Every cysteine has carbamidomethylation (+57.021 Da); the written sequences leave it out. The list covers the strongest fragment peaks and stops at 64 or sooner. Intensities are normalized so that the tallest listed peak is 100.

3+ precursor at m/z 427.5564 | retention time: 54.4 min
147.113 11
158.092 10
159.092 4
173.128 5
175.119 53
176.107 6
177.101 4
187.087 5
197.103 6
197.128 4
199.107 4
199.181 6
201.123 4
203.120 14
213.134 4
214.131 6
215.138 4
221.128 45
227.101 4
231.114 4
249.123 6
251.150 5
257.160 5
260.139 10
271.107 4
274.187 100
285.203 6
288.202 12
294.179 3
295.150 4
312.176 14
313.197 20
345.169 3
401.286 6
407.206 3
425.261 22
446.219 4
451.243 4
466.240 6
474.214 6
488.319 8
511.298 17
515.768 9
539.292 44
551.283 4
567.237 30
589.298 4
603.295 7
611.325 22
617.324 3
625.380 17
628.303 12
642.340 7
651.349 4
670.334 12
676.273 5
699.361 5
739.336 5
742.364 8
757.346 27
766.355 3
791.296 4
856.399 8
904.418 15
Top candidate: GRVPEMADLHR (confidence 99%)
Precursor mass error: +1.4 ppm; Explained intensity: 36%; Bond coverage: 7 of 10; Precursor neutral mass: 1279.647 Da
Matched peaks: 158.09 -> y1-NH3+ | 175.12 -> y1+ | 197.10 -> b2-NH3+ | 213.13 -> y3++ | 214.13 -> b2+ | 285.20 -> a3+ | 295.15 -> y2-NH3+ | 312.18 -> y2+ | 313.20 -> b3+ | 425.26 -> y3+ | 511.30 -> a5+ | 539.29 -> b5+ | 611.33 -> y5+ | 642.34 -> a6+ | 670.33 -> b6+ | 742.36 -> y6+ | 856.40 -> b8+
Likely also present: RMGESDDSILR (3+, m/z 426.88): 288.20 -> y2+ | 345.17 -> b3+ | 401.29 -> y3+ | 474.21 -> b4+ | 488.32 -> y4+ | 676.27 -> b6+ | 791.30 -> b7+

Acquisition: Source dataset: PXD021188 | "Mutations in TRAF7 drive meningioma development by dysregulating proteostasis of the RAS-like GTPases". The biological source of the sample is Homo sapiens. Conditions of this sample: material: primary meningeal cells; extract: tryptic digest, total proteome. Proteolysis was carried out with trypsin. Acquisition was done on Q Exactive HF.